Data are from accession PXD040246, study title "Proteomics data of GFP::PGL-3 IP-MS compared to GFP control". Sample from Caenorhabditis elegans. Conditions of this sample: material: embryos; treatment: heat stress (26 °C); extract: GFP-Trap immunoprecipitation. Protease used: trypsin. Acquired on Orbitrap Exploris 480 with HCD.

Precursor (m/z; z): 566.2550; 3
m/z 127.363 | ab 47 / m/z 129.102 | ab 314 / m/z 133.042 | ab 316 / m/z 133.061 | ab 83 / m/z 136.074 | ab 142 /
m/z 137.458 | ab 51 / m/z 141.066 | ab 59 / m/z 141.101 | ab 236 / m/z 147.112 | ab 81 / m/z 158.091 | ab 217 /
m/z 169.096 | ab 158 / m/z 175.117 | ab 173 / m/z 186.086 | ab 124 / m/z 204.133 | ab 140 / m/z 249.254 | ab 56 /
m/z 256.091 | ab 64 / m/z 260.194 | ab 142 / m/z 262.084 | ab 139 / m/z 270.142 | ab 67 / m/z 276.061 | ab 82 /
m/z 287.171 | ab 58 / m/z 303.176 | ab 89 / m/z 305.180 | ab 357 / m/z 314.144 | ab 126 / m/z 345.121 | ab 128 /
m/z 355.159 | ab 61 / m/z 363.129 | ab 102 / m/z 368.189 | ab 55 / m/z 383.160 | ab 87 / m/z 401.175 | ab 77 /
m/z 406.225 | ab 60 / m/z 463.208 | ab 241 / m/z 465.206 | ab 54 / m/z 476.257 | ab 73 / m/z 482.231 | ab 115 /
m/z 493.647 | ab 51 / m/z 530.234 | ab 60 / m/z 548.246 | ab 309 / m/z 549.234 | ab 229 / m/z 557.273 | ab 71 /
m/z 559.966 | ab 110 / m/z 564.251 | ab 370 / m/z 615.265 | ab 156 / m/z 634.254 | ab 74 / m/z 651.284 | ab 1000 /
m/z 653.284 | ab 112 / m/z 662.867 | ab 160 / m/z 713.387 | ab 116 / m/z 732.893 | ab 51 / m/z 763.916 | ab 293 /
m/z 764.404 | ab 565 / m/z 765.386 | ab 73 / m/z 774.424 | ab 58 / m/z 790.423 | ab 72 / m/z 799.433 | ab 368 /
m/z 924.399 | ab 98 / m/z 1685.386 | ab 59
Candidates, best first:
1. NAQSVGTDC(+57.02)LSTC(+57.02)QR [0.90]
Modifications: carbamidomethylation on C9 and carbamidomethylation on C13; Molecular formula: C64H109N23O27S2; Calculated mass: 1695.7305 Da; Error: +7.5 ppm; Share of listed intensity explained: 34%; Backbone bonds with an ion: 9 of 14; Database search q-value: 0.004; Protein: Probable UDP-N-acetylglucosamine pyrophosphorylase (C36A4.4, Q18493); Species: Caenorhabditis elegans; Order not shown by the fragments: N1-A2, V5-D8, C9-L10
What each peak is: {"y(5)": 651.28, "y(4)": 564.25, "C(cam) immonium": 133.04, "y(3)": 463.21, "a(2)": 158.09, "y(1)": 175.12, "b(3)": 314.14, "b(2)": 186.09, "b(5)-18": 482.23, "y(7)": 924.40, "y(2)": 303.18, "b(4)": 401.18, "y(5)-17": 634.25}